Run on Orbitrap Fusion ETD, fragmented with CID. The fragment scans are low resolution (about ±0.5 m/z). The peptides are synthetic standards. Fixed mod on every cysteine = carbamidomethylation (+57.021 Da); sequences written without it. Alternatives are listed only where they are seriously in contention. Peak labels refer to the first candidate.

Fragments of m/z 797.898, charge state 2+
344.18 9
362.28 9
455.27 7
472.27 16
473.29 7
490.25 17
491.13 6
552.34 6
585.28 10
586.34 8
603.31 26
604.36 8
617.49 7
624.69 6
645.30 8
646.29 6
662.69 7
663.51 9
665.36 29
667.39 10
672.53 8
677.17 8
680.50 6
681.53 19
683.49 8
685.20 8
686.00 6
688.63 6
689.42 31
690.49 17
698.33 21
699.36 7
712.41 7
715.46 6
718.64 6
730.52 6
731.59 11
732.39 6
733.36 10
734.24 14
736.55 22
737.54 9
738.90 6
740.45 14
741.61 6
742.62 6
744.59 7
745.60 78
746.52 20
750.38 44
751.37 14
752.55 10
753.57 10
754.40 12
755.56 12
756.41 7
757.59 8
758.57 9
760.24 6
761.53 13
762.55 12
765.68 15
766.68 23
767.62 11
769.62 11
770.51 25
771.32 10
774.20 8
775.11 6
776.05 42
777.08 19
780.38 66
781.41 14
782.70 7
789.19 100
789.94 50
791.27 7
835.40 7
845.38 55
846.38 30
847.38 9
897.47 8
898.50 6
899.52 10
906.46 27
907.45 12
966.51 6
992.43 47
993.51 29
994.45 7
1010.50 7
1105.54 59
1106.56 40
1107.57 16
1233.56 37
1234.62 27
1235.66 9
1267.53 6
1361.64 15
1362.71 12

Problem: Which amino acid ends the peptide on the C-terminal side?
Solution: S, that is, serine.

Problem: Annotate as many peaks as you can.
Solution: {"362.28": "y3 +QQS", "490.25": "y4 +Q", "603.31": "y5 +L", "750.38": "y6 +F", "897.47": "y7 +F", "1010.50": "y8 +L", "740.45": "y12^2", "585.28": "b5", "698.33": "b6 +L", "845.38": "b7 +F", "992.43": "b8 +F", "1105.54": "b9 +L", "1233.56": "b10 +Q", "1361.64": "b11 +Q", "745.60": "b12^2 +Q", "344.18": "y3-H2O", "733.36": "y6-NH3", "789.19": "parent-H2O^2", "491.13": "y4 13C", "604.36": "y5 13C", "699.36": "b6 13C", "751.37": "y6 13C", "846.38": "b7 13C", "1106.56": "b9 13C", "1234.62": "b10 13C", "1362.71": "b11 13C"}

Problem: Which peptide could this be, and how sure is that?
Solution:
1. DPDTRLFFLQQQS (99%)

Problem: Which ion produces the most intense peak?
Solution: The peak at m/z 789.19 is assigned to parent-H2O^2, which represents the whole peptide after loss of water.

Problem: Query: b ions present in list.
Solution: b5, b6, b7, b8, b9, b10, b11 and b12.

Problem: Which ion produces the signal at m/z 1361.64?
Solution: The peak at m/z 1361.64 is b11: the first 11 residues (DPDTRLFFLQQ), charge 1+.

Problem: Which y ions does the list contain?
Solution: y3, y4, y5, y6, y7, y8 and y12.